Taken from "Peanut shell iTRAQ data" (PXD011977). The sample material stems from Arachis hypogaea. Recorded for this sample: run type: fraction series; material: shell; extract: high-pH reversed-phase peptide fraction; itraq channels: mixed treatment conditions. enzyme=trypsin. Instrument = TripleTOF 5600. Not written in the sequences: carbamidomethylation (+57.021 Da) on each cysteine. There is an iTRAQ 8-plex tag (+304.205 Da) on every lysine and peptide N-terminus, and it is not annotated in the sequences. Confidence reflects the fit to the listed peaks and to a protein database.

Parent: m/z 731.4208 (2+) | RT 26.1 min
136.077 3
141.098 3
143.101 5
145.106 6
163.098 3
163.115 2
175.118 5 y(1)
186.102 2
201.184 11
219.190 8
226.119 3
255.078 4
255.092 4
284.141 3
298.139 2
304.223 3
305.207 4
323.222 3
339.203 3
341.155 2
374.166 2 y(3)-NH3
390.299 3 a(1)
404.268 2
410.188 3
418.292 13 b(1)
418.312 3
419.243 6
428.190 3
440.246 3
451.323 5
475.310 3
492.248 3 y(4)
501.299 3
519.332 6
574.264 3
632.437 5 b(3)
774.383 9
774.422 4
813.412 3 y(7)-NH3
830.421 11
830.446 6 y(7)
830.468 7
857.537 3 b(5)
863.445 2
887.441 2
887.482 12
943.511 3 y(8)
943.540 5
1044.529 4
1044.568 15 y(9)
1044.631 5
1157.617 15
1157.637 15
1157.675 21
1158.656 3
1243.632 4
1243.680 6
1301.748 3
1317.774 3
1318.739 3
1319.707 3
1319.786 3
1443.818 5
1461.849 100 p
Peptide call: LTLPQLTSER
Match probability: 90%
Modified residues: only the fixed ones
Chemical formula: C57[13C]7H112N17[15N]O20
Backbone bonds with an ion: 6 of 9
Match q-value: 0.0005
Precursor neutral mass: 1460.827 Da